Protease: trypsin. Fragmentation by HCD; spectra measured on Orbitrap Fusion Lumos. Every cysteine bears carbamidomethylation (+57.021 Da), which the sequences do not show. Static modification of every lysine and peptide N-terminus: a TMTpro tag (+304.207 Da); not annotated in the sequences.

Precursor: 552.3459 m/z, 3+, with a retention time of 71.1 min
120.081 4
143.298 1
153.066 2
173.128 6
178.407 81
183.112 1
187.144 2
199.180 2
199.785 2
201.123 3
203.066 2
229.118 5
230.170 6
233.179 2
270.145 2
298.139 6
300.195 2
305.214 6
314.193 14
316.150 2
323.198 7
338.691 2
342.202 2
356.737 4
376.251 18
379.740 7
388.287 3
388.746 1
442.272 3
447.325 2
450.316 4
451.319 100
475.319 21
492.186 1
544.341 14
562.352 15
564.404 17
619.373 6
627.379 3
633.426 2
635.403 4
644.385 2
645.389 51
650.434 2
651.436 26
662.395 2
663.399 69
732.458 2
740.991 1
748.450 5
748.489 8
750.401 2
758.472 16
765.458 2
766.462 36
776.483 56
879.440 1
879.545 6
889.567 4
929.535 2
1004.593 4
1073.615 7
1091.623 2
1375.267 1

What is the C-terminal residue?
Lysine, written K.

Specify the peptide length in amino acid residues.
10 residues in total.

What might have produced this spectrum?
- AVSTLIDSLK [0.99]

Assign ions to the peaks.
173.128  int SL-CO
183.112  int SL-H2O
201.123  int SL
203.066  int DS
229.118  int ID
298.139  int IDS-H2O
305.214  whole tag
316.150  int IDS
342.202  int LID
376.251  b1+
447.325  a2+
451.319  y1+
475.319  b2+
544.341  b3-H2O+
562.352  b3+
564.404  y2+
633.426  y3-H2O+
635.403  a4+
645.389  b4-H2O+
651.436  y3+
663.399  b4+
748.450  y4-H2O+
748.489  a5+
758.472  b5-H2O+
766.462  y4+
776.483  b5+
879.545  y5+
889.567  b6+
1004.593  b7+
1073.615  b8-H2O+
1091.623  b8+

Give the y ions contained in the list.
y1, y2, y3, y4 and y5.

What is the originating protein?
Protein MON2 homolog (MON2, Q7Z3U7), residues 1648 to 1657.

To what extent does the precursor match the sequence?
The calculated m/z comes out at 552.3460, for an error of -0.2 ppm.

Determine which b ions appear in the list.
b1, b2, b3, b4, b5, b6, b7 and b8.